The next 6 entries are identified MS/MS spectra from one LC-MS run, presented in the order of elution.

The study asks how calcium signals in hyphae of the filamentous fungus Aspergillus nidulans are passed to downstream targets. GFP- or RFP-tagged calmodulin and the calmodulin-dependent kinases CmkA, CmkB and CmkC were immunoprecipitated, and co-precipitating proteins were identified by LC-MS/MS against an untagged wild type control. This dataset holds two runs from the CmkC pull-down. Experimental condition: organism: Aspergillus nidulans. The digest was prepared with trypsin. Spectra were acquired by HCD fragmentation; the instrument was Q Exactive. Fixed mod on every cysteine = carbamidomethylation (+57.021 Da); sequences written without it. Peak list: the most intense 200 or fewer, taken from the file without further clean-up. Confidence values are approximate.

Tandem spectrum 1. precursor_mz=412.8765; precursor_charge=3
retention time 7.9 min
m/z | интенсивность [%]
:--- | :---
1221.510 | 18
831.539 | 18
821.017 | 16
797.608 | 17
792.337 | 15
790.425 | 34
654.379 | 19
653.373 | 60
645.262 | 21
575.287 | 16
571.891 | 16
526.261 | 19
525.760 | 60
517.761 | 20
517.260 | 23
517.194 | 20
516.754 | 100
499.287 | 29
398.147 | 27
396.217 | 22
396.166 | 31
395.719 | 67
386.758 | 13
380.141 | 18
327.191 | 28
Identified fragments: [(653.37, "y5"), (327.19, "y5²⁺"), (790.43, "y6"), (395.72, "y6²⁺"), (525.76, "y8²⁺"), (575.29, "y9²⁺"), (499.29, "y4-NH3"), (516.75, "y8-H2O²⁺"), (380.14, "internal EMH-H2O"), (398.15, "internal EMH"), (396.22, "y6²⁺ 13C"), (517.26, "y8-H2O²⁺ 13C"), (517.76, "y8-H2O²⁺ 13C2"), (526.26, "y8²⁺ 13C"), (654.38, "y5 13C")]
Candidate: SVEMHHQQLK
P(correct): 0.90

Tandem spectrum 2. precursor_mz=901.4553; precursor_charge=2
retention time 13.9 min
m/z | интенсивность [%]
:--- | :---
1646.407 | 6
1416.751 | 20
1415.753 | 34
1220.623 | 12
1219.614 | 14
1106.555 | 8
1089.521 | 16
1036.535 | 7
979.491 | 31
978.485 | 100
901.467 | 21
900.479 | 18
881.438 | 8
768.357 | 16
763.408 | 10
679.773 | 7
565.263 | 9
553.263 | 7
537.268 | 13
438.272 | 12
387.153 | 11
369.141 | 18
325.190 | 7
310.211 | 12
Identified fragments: [(553.26, "y5"), (768.36, "y7"), (881.44, "y8"), (978.49, "y9"), (1106.56, "y10"), (1219.61, "y11"), (1415.75, "y13"), (387.15, "b3"), (1089.52, "y10-NH3"), (763.41, "y14-H2O²⁺"), (369.14, "b3-H2O"), (565.26, "b5-H2O"), (310.21, "internal PVL"), (325.19, "internal QPV"), (438.27, "internal QPVL"), (979.49, "y9 13C"), (1220.62, "y11 13C"), (1416.75, "y13 13C")]
Candidate: EEQPVLQPISQDYGAK
P(correct): 0.90

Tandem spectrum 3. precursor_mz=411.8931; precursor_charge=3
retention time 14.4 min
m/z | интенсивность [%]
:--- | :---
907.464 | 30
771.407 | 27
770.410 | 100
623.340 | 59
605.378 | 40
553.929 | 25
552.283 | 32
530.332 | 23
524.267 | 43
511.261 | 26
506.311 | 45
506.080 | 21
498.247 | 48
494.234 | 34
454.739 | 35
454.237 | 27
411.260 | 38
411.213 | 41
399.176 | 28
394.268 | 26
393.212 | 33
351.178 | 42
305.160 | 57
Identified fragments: [(524.27, "y4"), (623.34, "y5"), (770.41, "y6"), (907.46, "y7"), (454.24, "y7²⁺"), (511.26, "y8²⁺"), (552.28, "y9-NH3²⁺"), (351.18, "internal VNH"), (399.18, "internal NHF"), (498.25, "internal VNHF"), (771.41, "y6 13C")]
Candidate: LVNHFVTEFK
P(correct): 0.99

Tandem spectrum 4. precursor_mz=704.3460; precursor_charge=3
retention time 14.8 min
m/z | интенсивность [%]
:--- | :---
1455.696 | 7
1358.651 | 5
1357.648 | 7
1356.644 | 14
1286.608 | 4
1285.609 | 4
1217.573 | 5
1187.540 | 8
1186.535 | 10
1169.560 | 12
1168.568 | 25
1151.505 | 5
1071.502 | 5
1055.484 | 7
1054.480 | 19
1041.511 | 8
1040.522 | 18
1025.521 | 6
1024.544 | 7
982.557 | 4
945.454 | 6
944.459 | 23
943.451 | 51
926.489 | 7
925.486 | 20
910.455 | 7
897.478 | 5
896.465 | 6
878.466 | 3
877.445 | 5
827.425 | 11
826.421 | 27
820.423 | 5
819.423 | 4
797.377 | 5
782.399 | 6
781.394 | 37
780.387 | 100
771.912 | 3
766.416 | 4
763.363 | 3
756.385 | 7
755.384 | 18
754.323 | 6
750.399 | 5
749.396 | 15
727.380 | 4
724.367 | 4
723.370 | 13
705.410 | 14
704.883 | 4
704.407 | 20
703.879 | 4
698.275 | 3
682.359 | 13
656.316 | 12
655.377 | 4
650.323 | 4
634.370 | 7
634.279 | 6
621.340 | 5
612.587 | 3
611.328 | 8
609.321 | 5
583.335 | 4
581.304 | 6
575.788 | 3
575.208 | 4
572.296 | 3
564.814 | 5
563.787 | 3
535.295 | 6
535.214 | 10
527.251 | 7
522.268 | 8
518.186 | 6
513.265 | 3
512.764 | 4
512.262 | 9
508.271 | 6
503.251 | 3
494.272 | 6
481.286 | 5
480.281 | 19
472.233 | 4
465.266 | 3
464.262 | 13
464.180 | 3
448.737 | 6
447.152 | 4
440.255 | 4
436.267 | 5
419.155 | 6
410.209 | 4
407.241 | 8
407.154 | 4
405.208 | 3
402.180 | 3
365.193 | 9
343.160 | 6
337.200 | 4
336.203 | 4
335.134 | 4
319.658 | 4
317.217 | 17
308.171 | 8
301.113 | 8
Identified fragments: [(317.22, "y3"), (480.28, "y4"), (609.32, "y5"), (723.37, "y6"), (780.39, "y7"), (943.45, "y8"), (472.23, "y8²⁺"), (1071.50, "y9"), (1186.54, "y10"), (1285.61, "y11"), (1356.64, "y12"), (1455.70, "y13"), (910.46, "y17²⁺"), (656.32, "b7"), (755.38, "b8"), (826.42, "b9"), (925.49, "b10"), (1040.52, "b11"), (1168.57, "b12"), (763.36, "y7-NH3"), (1054.48, "y9-NH3"), (527.25, "y9-H2O²⁺"), (402.18, "b5-H2O"), (319.66, "b7-H2O²⁺"), (575.79, "b12-H2O²⁺"), (301.11, "internal GNE"), (308.17, "internal AVH"), (335.13, "internal YGN"), (336.20, "internal VHV"), (343.16, "internal VDQ"), (365.19, "internal GAVH"), (407.15, "internal DQY"), (407.24, "internal AVHV"), (464.18, "internal DQYG"), (481.29, "y4 13C"), (724.37, "y6 13C"), (756.39, "b8 13C"), (781.39, "y7 13C"), (782.40, "y7 13C2"), (827.43, "b9 13C"), (926.49, "b10 13C"), (944.46, "y8 13C"), (945.45, "y8 13C2"), (1055.48, "y9-NH3 13C"), (1187.54, "y10 13C"), (1286.61, "y11 13C"), (1357.65, "y12 13C"), (1358.65, "y12 13C2")]
Candidate: GSFGAVHVAVDQYGNEYAVK
P(correct): 0.99

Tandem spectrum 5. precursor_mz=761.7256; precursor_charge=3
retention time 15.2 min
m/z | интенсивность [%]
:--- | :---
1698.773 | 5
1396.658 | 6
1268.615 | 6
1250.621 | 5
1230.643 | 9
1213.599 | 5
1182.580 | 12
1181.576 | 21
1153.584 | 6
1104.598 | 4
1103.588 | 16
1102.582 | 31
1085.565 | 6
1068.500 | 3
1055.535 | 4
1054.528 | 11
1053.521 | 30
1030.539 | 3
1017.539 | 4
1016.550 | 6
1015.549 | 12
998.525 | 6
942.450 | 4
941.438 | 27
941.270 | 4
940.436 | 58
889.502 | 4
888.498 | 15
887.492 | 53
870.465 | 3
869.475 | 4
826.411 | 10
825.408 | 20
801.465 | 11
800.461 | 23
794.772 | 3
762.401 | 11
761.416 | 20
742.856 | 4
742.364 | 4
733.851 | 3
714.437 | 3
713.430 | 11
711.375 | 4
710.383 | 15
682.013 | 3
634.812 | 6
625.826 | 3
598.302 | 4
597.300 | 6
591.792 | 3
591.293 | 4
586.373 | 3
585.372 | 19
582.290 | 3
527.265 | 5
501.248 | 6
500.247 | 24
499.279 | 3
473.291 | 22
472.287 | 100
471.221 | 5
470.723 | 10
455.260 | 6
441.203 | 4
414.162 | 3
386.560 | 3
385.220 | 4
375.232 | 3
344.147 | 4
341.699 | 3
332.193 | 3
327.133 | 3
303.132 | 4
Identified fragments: [(375.23, "y3"), (472.29, "y4"), (585.37, "y5"), (713.43, "y6"), (800.46, "y7"), (887.49, "y8"), (1015.55, "y9"), (1102.58, "y10"), (1230.64, "y11"), (385.22, "b3"), (500.25, "b4"), (597.30, "b5"), (710.38, "b6"), (825.41, "b7"), (940.44, "b8"), (470.72, "b8²⁺"), (1053.52, "b9"), (527.27, "b9²⁺"), (1181.58, "b10"), (591.29, "b10²⁺"), (1268.62, "b11"), (634.81, "b11²⁺"), (1396.66, "b12"), (455.26, "y4-NH3"), (869.48, "y8-H2O"), (870.47, "y8-NH3"), (998.53, "y9-NH3"), (499.28, "y9-H2O²⁺"), (1085.57, "y10-NH3"), (582.29, "b10-H2O²⁺"), (1153.58, "a10"), (303.13, "internal SQS"), (344.15, "internal IDD"), (471.22, "b8²⁺ 13C"), (473.29, "y4 13C"), (501.25, "b4 13C"), (586.37, "y5 13C"), (591.79, "b10²⁺ 13C"), (598.30, "b5 13C"), (714.44, "y6 13C"), (801.47, "y7 13C"), (826.41, "b7 13C"), (888.50, "y8 13C"), (889.50, "y8 13C2"), (941.44, "b8 13C"), (1016.55, "y9 13C"), (1054.53, "b9 13C"), (1055.54, "b9 13C2"), (1103.59, "y10 13C"), (1104.60, "y10 13C2"), (1182.58, "b10 13C")]
Candidate: IRDDPIDDLQSQSSQIPLSR
P(correct): 0.99

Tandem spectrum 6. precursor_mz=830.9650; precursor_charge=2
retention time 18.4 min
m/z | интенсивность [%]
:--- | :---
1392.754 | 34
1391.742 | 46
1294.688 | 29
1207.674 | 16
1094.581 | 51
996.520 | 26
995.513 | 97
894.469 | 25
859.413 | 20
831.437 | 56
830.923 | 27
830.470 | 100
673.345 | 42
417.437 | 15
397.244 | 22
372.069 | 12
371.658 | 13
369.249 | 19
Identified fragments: [(894.47, "y9"), (995.51, "y10"), (1094.58, "y11"), (1207.67, "y12"), (1294.69, "y13"), (1391.74, "y14"), (397.24, "internal VLPS"), (996.52, "y10 13C"), (1392.75, "y14 13C")]
Candidate: GVLPSLVTGSNIAGFTK
P(correct): 0.90